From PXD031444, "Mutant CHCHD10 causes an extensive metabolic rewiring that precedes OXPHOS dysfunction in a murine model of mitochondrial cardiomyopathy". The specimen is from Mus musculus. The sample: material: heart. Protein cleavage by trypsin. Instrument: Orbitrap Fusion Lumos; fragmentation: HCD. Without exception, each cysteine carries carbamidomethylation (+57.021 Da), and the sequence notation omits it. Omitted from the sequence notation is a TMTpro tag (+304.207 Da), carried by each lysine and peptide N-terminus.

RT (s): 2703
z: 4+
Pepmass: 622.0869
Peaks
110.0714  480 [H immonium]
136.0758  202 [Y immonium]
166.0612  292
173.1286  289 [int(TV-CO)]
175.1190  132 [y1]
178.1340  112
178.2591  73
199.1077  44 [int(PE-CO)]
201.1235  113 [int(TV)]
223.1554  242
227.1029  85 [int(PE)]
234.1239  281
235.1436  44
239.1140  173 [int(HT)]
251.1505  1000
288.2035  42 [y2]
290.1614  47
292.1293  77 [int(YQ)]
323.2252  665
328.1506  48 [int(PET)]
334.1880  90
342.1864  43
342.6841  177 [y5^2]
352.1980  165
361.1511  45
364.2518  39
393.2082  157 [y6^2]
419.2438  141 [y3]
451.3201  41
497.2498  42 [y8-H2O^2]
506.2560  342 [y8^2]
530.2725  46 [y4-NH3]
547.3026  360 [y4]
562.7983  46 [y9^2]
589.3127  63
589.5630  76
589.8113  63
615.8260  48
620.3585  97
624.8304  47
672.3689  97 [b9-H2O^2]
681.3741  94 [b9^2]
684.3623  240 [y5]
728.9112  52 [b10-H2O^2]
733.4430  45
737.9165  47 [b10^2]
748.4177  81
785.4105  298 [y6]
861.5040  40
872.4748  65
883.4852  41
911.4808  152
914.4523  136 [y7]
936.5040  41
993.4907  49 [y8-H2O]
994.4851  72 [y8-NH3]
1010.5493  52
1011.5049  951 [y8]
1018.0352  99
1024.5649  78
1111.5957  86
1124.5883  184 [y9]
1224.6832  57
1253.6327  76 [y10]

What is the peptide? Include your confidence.
1. LHTVYQSVELPETHQMLR (0.99)

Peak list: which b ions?
b9 and b10.

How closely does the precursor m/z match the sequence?
The m/z should be 622.0853 in theory, so the error is +2.6 ppm.

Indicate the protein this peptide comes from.
Short-chain specific acyl-CoA dehydrogenase, mitochondrial (Acads, Q07417), residues 25 to 42.